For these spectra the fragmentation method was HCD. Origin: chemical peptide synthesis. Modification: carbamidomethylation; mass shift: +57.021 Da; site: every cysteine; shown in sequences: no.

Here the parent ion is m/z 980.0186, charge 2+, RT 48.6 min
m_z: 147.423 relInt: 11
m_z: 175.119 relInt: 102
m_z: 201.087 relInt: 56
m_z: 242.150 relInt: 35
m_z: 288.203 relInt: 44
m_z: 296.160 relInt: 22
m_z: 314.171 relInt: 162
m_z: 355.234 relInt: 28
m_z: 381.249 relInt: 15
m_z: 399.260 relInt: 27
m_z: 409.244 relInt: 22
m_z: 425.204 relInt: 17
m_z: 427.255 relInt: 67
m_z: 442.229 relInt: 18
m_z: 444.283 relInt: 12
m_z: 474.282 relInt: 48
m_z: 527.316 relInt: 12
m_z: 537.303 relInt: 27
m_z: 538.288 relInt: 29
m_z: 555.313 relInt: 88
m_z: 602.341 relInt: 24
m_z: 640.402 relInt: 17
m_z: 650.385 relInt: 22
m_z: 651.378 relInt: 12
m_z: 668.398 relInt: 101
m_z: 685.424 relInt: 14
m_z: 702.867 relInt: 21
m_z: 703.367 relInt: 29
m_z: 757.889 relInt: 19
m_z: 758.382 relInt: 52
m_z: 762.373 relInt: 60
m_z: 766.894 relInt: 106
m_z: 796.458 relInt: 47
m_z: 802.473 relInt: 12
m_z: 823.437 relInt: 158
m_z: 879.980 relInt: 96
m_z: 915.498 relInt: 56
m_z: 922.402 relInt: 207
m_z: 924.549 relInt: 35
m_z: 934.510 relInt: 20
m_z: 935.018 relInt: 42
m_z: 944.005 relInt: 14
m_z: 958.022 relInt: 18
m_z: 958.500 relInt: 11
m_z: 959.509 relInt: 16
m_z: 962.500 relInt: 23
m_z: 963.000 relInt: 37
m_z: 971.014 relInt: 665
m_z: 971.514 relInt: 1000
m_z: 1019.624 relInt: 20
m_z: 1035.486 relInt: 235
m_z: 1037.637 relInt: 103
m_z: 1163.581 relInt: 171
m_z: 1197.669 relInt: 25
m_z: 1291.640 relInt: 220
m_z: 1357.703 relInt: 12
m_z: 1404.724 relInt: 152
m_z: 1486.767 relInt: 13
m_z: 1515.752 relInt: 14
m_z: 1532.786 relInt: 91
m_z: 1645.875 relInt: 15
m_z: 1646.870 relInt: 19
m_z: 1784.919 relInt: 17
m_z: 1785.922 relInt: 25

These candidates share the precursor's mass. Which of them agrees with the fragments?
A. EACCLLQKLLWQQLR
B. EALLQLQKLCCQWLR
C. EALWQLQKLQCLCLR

Chosen: B (EALLQLQKLCCQWLR).

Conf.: 0.99
Ions assigned:
| m/z | ion |
|---|---|
| 175.12 | y1 |
| 201.09 | b2 |
| 242.15 | int. LQ |
| 288.20 | y2 |
| 296.16 | b3-H2O |
| 314.17 | b3 |
| 355.23 | int. LLQ |
| 399.26 | a4 |
| 409.24 | b4-H2O |
| 427.26 | b4 |
| 474.28 | y3 |
| 527.32 | a5 |
| 537.30 | b5-H2O |
| 538.29 | b5-NH3 |
| 555.31 | b5 |
| 602.34 | y4 |
| 640.40 | a6 |
| 650.39 | b6-H2O |
| 668.40 | b6 |
| 702.87 | y10++ |
| 703.37 | y10++ isotope |
| 758.38 | y11-NH3++ |
| 762.37 | y5 |
| 766.89 | y11++ |
| 796.46 | b7 |
| 823.44 | y12++ |
| 879.98 | y13++ |
| 915.50 | y14++ |
| 922.40 | y6 |
| 924.55 | b8 |
| 971.01 | prec-H2O++ |
| 971.51 | prec-NH3++ |
| 1019.62 | b9-H2O |
| 1035.49 | y7 |
| 1037.64 | b9 |
| 1163.58 | y8 |
| 1197.67 | b10 |
| 1291.64 | y9 |
| 1357.70 | b11 |
| 1404.72 | y10 |
| 1515.75 | y11-NH3 |
| 1532.79 | y11 |
| 1645.88 | y12 |
| 1646.87 | y12 isotope |
| 1784.92 | b14 |
| 1785.92 | b14 isotope |